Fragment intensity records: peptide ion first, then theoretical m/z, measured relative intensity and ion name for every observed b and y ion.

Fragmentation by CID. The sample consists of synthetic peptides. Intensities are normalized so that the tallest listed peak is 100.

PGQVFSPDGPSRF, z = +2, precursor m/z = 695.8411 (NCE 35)
* 283.140 [35] [b3]
* 322.187 [2] [y2]
* 382.208 [24] [b4]
* 388.190 [2] [y7++]
* 409.219 [1] [y3]
* 505.241 [2] [y9++]
* 506.272 [8] [y4]
* 529.277 [27] [b5]
* 563.294 [96] [y5]
* 613.302 [31] [b12++]
* 616.309 [26] [b6]
* 618.804 [7] [y11++]
* 647.315 [7] [y12++]
* 678.321 [24] [y6]
* 713.362 [2] [b7]
* 775.373 [85] [y7]
* 828.389 [66] [b8]
* 862.405 [95] [y8]
* 885.410 [2] [b9]
* 1009.474 [100] [y9]
* 1108.542 [26] [y10]
* 1236.601 [2] [y11]
* 1293.622 [6] [y12]

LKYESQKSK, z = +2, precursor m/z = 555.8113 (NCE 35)
* 234.145 [4] [y2]
* 242.186 [15] [b2]
* 362.240 [2] [y3]
* 405.250 [9] [b3]
* 435.222 [4] [y7++]
* 482.759 [2] [b8++]
* 490.298 [9] [y4]
* 499.269 [25] [y8++]
* 534.292 [6] [b4]
* 577.330 [16] [y5]
* 706.373 [17] [y6]
* 749.383 [3] [b6]
* 869.436 [100] [y7]
* 877.478 [11] [b7]
* 964.510 [5] [b8]

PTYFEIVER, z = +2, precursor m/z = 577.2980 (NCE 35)
* 175.119 [3] [y1]
* 199.108 [11] [b2]
* 304.162 [6] [y2]
* 362.171 [7] [b3]
* 396.716 [1] [y6++]
* 403.230 [16] [y3]
* 478.248 [2] [y7++]
* 509.239 [7] [b4]
* 516.314 [25] [y4]
* 528.772 [2] [y8++]
* 638.282 [11] [b5]
* 645.357 [38] [y5]
* 751.366 [8] [b6]
* 792.425 [61] [y6]
* 850.435 [4] [b7]
* 955.488 [100] [y7]
* 979.477 [4] [b8]
* 1056.536 [24] [y8]

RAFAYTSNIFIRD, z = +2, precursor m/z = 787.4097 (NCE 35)
* 375.214 [1] [b3]
* 403.230 [2] [y3]
* 446.251 [3] [b4]
* 456.222 [1] [b8++]
* 512.764 [8] [b9++]
* 550.298 [3] [y4]
* 564.788 [2] [y9++]
* 586.298 [2] [b10++]
* 609.314 [6] [b5]
* 642.840 [2] [b11++]
* 663.382 [8] [y5]
* 673.841 [3] [y11++]
* 709.359 [3] [y12++]
* 710.362 [6] [b6]
* 720.891 [100] [b12++]
* 777.425 [2] [y6]
* 797.394 [3] [b7]
* 864.457 [6] [y7]
* 911.437 [14] [b8]
* 965.505 [6] [y8]
* 1024.521 [19] [b9]
* 1128.568 [7] [y9]
* 1171.589 [16] [b10]
* 1199.605 [5] [y10]
* 1284.674 [8] [b11]
* 1346.674 [8] [y11]
* 1417.711 [11] [y12]

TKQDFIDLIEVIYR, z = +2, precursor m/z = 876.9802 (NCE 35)
* 338.182 [11] [y2]
* 358.208 [10] [b3]
* 451.266 [25] [y3]
* 473.235 [17] [b4]
* 550.335 [29] [y4]
* 602.316 [10] [b10++]
* 620.304 [19] [b5]
* 651.851 [3] [b11++]
* 679.377 [55] [y5]
* 698.380 [4] [y11++]
* 733.388 [52] [b6]
* 762.409 [3] [y12++]
* 792.461 [44] [y6]
* 826.456 [20] [y13++]
* 848.415 [43] [b7]
* 905.545 [53] [y7]
* 961.499 [19] [b8]
* 1020.572 [100] [y8]
* 1074.583 [26] [b9]
* 1133.656 [63] [y9]
* 1203.626 [16] [b10]
* 1280.725 [44] [y10]
* 1302.694 [19] [b11]
* 1395.752 [44] [y11]
* 1415.778 [13] [b12]
* 1523.810 [50] [y12]
* 1578.841 [5] [b13]

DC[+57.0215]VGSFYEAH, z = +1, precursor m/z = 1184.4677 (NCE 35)
* 356.156 [3] [y3]
* 432.155 [2] [b4]
* 519.187 [25] [b5]
* 666.288 [21] [y5]
* 753.320 [12] [y6]
* 810.342 [33] [y7]
* 829.319 [13] [b7]
* 909.410 [21] [y8]
* 958.361 [25] [b8]
* 1029.398 [54] [b9]
* 1069.441 [100] [y9]

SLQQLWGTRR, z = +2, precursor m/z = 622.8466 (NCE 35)
* 175.119 [6] [y1]
* 201.123 [15] [b2]
* 329.182 [25] [b3]
* 331.220 [4] [y2]
* 338.188 [4] [y5++]
* 394.730 [15] [y6++]
* 432.268 [8] [y3]
* 457.241 [33] [b4]
* 458.759 [23] [y7++]
* 489.289 [29] [y4]
* 522.789 [31] [y8++]
* 535.791 [19] [b9++]
* 570.325 [56] [b5]
* 579.331 [35] [y9++]
* 675.369 [46] [y5]
* 756.404 [21] [b6]
* 788.453 [23] [y6]
* 813.425 [6] [b7]
* 914.473 [4] [b8]
* 916.511 [8] [y7]
* 1044.570 [6] [y8]
* 1070.574 [100] [b9]

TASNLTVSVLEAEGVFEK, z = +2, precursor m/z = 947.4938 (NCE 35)
* 423.224 [25] [y3]
* 487.251 [7] [b5]
* 522.292 [5] [y4]
* 579.314 [25] [y5]
* 588.299 [3] [b6]
* 604.314 [1] [y11++]
* 653.848 [4] [y12++]
* 687.367 [11] [b7]
* 708.356 [20] [y6]
* 774.399 [3] [b8]
* 779.393 [32] [y7]
* 817.935 [1] [y15++]
* 873.468 [6] [b9]
* 908.436 [45] [y8]
* 986.552 [7] [b10]
* 1021.520 [64] [y9]
* 1115.594 [8] [b11]
* 1120.589 [21] [y10]
* 1186.631 [6] [b12]
* 1207.620 [100] [y11]
* 1306.689 [26] [y12]
* 1315.674 [9] [b13]
* 1372.695 [4] [b14]
* 1407.737 [32] [y13]
* 1471.764 [14] [b15]
* 1520.821 [3] [y14]
* 1618.832 [2] [b16]
* 1634.864 [1] [y15]
* 1747.875 [3] [b17]

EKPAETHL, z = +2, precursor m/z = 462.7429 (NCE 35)
* 258.145 [4] [b2]
* 269.161 [1] [y2]
* 285.648 [2] [y5++]
* 334.174 [6] [y6++]
* 370.208 [10] [y3]
* 397.196 [18] [b7++]
* 398.222 [10] [y7++]
* 426.235 [1] [b4]
* 499.251 [2] [y4]
* 555.277 [4] [b5]
* 570.288 [2] [y5]
* 667.341 [100] [y6]
* 793.384 [1] [b7]

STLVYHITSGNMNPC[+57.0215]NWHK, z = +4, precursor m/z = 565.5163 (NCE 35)
* 189.087 [2] [b2]
* 284.172 [3] [y2]
* 401.239 [1] [b4]
* 421.192 [4] [y6++]
* 520.234 [1] [y13+++]
* 543.734 [4] [y8++]
* 620.275 [18] [y15+++]
* 629.266 [1] [y10++]
* 653.298 [32] [y16+++]
* 672.782 [4] [y11++]
* 690.993 [100] [y17+++]
* 701.362 [1] [b6]
* 723.306 [7] [y12++]
* 724.675 [4] [y18+++]
* 779.848 [1] [y13++]
* 841.377 [3] [y6]

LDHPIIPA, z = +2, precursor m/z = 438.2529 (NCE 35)
* 187.108 [63] [y2]
* 300.192 [2] [y3]
* 366.177 [2] [b3]
* 393.729 [13] [b7++]
* 510.329 [1] [y5]
* 576.314 [3] [b5]
* 689.398 [100] [b6]